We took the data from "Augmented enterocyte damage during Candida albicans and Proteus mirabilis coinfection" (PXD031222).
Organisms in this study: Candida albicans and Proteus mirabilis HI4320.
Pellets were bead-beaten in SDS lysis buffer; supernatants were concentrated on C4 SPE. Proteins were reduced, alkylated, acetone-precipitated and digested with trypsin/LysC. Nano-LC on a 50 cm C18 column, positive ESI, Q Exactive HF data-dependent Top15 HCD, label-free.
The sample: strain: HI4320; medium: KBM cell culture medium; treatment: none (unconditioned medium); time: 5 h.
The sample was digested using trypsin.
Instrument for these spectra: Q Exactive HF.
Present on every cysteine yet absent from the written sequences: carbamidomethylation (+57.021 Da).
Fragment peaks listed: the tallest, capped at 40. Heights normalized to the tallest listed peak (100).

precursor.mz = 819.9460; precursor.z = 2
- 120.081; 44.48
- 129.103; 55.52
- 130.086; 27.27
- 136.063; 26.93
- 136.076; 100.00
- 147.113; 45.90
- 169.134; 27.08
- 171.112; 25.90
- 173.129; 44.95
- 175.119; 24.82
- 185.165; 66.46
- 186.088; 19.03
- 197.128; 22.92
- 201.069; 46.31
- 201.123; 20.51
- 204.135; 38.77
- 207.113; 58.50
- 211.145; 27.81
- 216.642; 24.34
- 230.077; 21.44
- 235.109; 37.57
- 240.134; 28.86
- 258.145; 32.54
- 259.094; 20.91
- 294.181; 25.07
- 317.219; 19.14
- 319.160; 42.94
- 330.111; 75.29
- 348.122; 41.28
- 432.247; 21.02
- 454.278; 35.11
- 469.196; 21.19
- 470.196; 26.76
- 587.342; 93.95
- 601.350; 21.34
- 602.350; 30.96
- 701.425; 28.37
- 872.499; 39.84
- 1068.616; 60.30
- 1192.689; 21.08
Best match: VIDNEPVGTLFHGLK (high)
Modified residues: none
Elemental formula: C75H119N19O22
Calculated monoisotopic mass: 1637.8777 Da
Precursor mass error: -0.2 ppm
Protein: Glutamate 5-kinase (proB, B4EUV0)
Protein positions: 245-259
Measured neutral mass: 1637.877 Da
Order not shown by the fragments: V1-E5, P6-V7, G8-L10, G13-L14
Peak annotations: 120.08 imm F, 129.10 y1-H2O, 130.09 y1-NH3, 147.11 y1, 185.17 a2, 240.13 int(VGT-H2O), 258.15 int(VGT), 317.22 y3, 454.28 y4, 601.35 y5, 872.50 y8, 1068.62 y10